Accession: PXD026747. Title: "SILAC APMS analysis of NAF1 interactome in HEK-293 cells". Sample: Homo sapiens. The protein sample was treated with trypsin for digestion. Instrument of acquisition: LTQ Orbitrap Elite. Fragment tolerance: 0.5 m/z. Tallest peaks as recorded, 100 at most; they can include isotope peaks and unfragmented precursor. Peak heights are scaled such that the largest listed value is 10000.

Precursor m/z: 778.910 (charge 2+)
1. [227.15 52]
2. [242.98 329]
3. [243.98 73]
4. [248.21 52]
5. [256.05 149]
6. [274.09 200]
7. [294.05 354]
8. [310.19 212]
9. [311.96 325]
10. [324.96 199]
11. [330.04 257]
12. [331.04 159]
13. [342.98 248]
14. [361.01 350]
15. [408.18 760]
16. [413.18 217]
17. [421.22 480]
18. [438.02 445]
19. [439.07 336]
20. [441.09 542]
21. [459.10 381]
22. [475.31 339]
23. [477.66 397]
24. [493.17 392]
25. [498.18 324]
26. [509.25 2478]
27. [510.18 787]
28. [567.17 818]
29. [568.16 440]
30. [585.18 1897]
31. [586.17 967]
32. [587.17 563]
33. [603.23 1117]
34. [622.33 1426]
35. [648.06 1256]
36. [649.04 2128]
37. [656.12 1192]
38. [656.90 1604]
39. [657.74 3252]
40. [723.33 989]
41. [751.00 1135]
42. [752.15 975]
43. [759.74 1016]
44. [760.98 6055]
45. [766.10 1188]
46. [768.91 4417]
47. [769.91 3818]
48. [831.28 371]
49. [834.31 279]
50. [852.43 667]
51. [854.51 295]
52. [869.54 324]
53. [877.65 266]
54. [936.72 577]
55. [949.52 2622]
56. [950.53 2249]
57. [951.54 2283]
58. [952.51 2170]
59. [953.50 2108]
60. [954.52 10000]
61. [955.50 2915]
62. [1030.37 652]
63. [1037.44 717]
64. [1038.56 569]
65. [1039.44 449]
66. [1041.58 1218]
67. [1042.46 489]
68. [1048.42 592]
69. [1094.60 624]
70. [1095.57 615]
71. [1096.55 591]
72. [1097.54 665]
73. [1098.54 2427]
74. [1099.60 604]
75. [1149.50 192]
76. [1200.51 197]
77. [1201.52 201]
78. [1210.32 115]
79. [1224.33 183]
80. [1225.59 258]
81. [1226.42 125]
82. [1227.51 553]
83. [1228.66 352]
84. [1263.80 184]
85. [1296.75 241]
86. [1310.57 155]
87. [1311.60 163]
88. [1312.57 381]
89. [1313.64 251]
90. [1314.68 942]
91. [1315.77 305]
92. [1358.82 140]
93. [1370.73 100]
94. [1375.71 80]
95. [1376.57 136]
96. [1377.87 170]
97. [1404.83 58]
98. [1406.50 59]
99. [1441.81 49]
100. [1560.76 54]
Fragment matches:
- 408.18: y4
- 509.25: y5
- 954.52: y10
- 1225.59: y13
- 1296.75: y14
- 649.04: y14^2+
- 603.23: b6
- 949.52: b10
- 1048.42: b11
- 1149.50: b12
- 242.98: b2-H2O
- 585.18: b6-H2O
- 1030.37: b11-H2O
- 510.18: y5 isotope
- 586.17: b6-H2O isotope
- 955.50: y10 isotope
- 1226.42: y13 isotope
Likeliest peptide: MEASALTSSAVTSVAK[Label:2H(4)]
Estimated confidence: 0.45
Close rivals: other [0.55]